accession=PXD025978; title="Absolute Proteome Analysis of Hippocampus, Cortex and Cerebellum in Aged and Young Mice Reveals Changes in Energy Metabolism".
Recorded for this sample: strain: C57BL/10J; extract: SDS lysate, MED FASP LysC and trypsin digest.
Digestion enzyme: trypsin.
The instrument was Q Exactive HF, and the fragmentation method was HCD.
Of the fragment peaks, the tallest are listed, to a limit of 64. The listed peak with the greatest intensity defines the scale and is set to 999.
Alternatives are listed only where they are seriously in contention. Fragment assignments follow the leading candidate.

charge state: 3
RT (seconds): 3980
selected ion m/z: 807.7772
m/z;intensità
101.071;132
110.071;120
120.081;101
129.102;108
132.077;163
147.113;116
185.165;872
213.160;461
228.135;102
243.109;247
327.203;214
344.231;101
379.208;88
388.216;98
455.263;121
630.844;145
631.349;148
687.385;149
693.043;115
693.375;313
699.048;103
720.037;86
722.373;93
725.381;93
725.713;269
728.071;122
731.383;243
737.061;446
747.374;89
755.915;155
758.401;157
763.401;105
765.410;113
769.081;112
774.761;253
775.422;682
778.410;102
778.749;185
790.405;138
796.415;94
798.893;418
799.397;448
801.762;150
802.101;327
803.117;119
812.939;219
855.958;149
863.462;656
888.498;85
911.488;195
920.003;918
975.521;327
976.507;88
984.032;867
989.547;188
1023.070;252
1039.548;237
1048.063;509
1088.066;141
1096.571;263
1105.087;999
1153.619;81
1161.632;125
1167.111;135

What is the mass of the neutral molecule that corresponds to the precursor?
2420.310 Da, which is the difference m/z − 1.00728 multiplied by 3.

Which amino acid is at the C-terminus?
Lysine (K).

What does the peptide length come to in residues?
Residue count: 20.

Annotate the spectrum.
147.113 → y1 +K
775.422 → y6
388.216 → y6++
888.498 → y7 +L
989.547 → y8 +T
630.844 → y10++ +RD
687.385 → y11++ +I
755.915 → y12++ +H
812.939 → y13++ +N
863.462 → y14++ +T
920.003 → y15++ +L
984.032 → y16++ +Q
1048.063 → y17++ +Q
699.048 → y17+++
1105.087 → y18++ +N
737.061 → y18+++
213.160 → b2 +VL
327.203 → b3 +N
455.263 → b4 +Q
911.488 → b8
1161.632 → b10 +HI
129.102 → y1-H2O
758.401 → y6-NH3
975.521 → y16-NH3++
1039.548 → y17-NH3++
1096.571 → y18-NH3++
185.165 → a2
802.101 → parent-NH3+++
228.135 → LN internal
243.109 → NQ internal
101.071 → imm Q
110.071 → imm H
120.081 → imm F
631.349 → y10++ isotope

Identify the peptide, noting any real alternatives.
- VLNQQLTNHIRDTLPNFRNK (prob. 0.99)